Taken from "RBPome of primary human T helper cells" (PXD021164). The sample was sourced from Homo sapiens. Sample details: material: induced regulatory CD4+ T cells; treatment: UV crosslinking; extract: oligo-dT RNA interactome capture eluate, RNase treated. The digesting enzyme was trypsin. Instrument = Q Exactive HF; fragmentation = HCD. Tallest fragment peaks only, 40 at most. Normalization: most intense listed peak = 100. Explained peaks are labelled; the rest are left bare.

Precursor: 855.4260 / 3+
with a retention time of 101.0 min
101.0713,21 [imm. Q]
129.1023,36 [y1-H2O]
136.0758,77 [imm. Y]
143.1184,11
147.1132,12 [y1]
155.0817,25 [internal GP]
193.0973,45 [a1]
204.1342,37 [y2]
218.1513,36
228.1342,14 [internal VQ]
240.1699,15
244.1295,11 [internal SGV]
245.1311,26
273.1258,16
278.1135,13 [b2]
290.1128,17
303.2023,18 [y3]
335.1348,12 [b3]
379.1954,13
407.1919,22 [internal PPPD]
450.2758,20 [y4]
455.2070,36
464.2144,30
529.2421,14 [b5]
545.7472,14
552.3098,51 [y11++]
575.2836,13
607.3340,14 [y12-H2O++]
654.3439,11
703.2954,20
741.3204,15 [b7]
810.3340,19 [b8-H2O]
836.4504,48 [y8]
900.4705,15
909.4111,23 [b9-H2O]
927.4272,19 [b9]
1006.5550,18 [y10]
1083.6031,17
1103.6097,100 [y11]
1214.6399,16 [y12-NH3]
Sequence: [Carbamidomethyl]-YGGPPPDSVYSGVQPGIGTEVFVGK
Probability correct: 60%